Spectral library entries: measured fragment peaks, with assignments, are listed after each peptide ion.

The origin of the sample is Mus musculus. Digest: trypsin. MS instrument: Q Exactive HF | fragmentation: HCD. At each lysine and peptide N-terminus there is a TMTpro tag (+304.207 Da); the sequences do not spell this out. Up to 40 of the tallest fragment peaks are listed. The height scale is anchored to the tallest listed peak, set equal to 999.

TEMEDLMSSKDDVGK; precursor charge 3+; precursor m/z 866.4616
230.1708 749
232.1776 104
233.1808 227
305.2144 362 intact tag
388.2884 111
406.2625 266 b1
451.3208 264 y1
508.3432 651 y2
535.3068 341 b2
607.4122 654 y3
666.3480 225 b3
678.9057 95 y7^2+
722.4423 438 y4
787.9441 85 y9^2+
795.3915 207 b4
837.4283 85
837.4671 266 y5
844.4849 215 y10^2+
860.4584 88 precursor-H2O^3+
910.4188 999 b5
938.4752 229 b11^2+
966.5242 79 y12^2+
995.9880 435 b12^2+
1023.5030 460 b6
1045.5234 94 b13^2+
1147.0857 82
1154.5436 252 b7
1184.6042 104
1209.6162 85
1210.1134 152
1218.1266 267
1220.6254 402
1241.5776 121 b8
1287.7102 81
1443.8361 115 y8
2273.1094 95
2275.0977 108
2277.0967 118
2283.1116 123
2287.1277 124
Est. probability: 0.99

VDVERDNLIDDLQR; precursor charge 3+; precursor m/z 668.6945
110.0719 140
112.0875 101 R-NH3 immonium
136.0761 211
158.0929 146 y1-NH3
175.1194 999 y1
217.0825 183
230.1708 100
271.1769 115
286.1516 137 y2-NH3
305.2143 118 intact tag
380.1458 166
381.1494 242
404.2830 112 b1
416.2624 908 y3
435.2443 109
451.3208 152
452.2707 190 b5^2+
509.7802 105 b6^2+
519.3117 342 b2
531.2901 644 y4
618.3810 143 b3
623.3443 113 b8^2+
629.3329 145 y10^2+
646.3176 189 y5
737.4006 174 b10^2+
743.3886 483 y12^2+
759.4003 182 y6
794.9137 490 b11^2+
913.4608 178
921.4744 141
921.9736 517
922.4730 741
955.4860 110
986.5299 202 y8
1070.5134 147
1101.5573 124 y9
1312.6548 127
1313.6553 137
1427.6827 145
1428.6813 181
Est. probability: 0.99

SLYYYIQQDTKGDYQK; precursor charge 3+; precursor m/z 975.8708
136.0762 399 Y immonium
230.1709 605
232.1772 100
233.1809 142
305.2149 450 intact tag
327.1350 89 internal-YY
388.2880 169
392.2470 491 b1
451.3213 664 y1
477.3364 138 a2
487.3214 100 b2-H2O
505.3320 494 b2
562.3533 104 y2-NH3
579.3810 200 y2
640.4011 219 a3
649.4229 127
668.3970 999 b3
706.4095 92 internal-DTKG
724.4266 417 y7^2+
742.4452 638 y3
781.9441 85 y8^2+
803.4649 189 a4
831.4609 977 b4
857.4740 123 y4
910.0001 87 y10^2+
914.4943 581 y5
966.5313 268 a5
970.1984 89 precursor-NH3^3+
994.5249 877 b5
1092.5830 155 b13^2+
1107.6090 427 b6
1235.6681 159 b7
1291.7213 83
1292.7268 118
1363.7301 92 b8
1382.7363 158
1384.7363 167
1447.8455 114 y7
1478.7529 184 b9
1562.8746 82 y8
Est. probability: 0.99